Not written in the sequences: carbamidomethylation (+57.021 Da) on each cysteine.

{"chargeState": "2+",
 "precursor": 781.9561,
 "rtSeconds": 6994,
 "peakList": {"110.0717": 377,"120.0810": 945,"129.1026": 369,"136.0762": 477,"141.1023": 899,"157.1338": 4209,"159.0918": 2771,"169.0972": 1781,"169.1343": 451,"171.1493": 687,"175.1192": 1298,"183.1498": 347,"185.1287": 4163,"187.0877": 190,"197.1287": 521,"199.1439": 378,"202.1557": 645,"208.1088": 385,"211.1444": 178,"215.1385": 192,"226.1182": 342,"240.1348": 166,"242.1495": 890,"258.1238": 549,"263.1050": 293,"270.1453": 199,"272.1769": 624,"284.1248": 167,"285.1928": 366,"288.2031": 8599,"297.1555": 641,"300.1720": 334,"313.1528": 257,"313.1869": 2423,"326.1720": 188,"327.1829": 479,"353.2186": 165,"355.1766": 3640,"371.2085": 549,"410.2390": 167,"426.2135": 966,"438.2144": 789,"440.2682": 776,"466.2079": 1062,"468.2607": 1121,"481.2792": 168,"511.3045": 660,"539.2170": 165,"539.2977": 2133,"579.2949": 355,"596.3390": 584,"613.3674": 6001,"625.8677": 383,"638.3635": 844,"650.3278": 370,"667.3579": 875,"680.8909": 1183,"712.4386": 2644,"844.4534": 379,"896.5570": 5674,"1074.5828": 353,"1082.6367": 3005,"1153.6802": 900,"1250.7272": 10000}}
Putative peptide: ALQPAWIAVPLDLR, very strong, 99%
Mods: none; Theoretical neutral mass: 1561.8980 Da; Matched intensity: 87%; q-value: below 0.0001; Species: Paracoccus denitrificans; Observed mass: 1561.898 Da
Fragment ions: 175.1192 y1 | 288.2031 y2 | 613.3674 y5 | 712.4386 y6 | 896.5570 y8 | 1082.6367 y9 | 1153.6802 y10 | 1250.7272 y11 | 625.8677 y11++ | 185.1287 b2 | 313.1869 b3 | 410.2390 b4 | 481.2792 b5 | 667.3579 b6 | 596.3390 y5-NH3 | 440.2682 y8-NH3++ | 680.8909 y12-H2O++ | 650.3278 b6-NH3 | 157.1338 a2 | 285.1928 a3 | 141.1023 int. PA-CO | 169.0972 int. PA | 169.1343 int. VP-CO | 183.1498 int. PL-CO | 197.1287 int. VP | 211.1444 int. PL | 226.1182 int. QP | 242.1495 int. LQ | 258.1238 int. AW | 272.1769 int. WI-CO | 297.1555 int. QPA | 300.1720 int. WI | 326.1720 int. PLD | 355.1766 int. PAW | 371.2085 int. AWI | 468.2607 int. PAWI | 539.2977 int. PAWIA | 638.3635 int. PAWIAV | 159.0918 immonium W

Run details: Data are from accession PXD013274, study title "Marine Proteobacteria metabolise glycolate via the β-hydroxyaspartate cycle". Organism of origin: Paracoccus denitrificans PD1222. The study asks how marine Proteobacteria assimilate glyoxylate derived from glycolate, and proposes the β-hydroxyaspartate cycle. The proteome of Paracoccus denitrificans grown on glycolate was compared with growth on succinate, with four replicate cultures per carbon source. Sample conditions: strain: PD1222; material: cells; time: mid-exponential phase; extract: SDS lysate, tryptic peptides (SP3). Digestion was done with trypsin. Measurements were performed with Q Exactive as the instrument.